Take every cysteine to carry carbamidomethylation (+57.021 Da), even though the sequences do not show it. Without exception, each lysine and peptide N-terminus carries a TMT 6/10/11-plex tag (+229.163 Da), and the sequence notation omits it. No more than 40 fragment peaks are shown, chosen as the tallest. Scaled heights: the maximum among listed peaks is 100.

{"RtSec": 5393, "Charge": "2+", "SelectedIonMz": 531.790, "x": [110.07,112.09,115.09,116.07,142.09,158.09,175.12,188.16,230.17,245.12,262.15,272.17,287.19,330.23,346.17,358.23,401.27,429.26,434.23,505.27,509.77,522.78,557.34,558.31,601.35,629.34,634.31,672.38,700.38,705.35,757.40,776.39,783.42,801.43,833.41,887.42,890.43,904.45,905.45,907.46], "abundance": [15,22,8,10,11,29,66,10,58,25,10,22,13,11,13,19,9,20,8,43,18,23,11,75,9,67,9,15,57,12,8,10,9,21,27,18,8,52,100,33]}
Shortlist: {"GAAEAATSR": "99%"}
Calculated mass: 1061.5668 Da; Bond coverage: 8 of 8; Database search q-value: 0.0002; From protein: Uncharacterized protein (CHLRE_11g475050v5, A0A2K3D898); Location: 967-975; Species: Chlamydomonas reinhardtii; Neutral mass: 1061.565 Da
Peak identities: 175.12 y1, 262.15 y2, 434.23 y4, 505.27 y5, 634.31 y6, 705.35 y7, 776.39 y8, 287.19 b1, 358.23 b2, 429.26 b3, 558.31 b4, 629.34 b5, 700.38 b6, 801.43 b7, 158.09 y1-NH3, 245.12 y2-NH3, 346.17 y3-NH3, 783.42 b7-H2O, 330.23 a2, 401.27 a3, 601.35 a5, 672.38 a6, 522.78 parent-H2O++, 112.09 R-NH3 immonium, 230.17 whole tag

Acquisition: Species of origin: Chlamydomonas reinhardtii. The digesting enzyme was trypsin. Precursors were fragmented using HCD.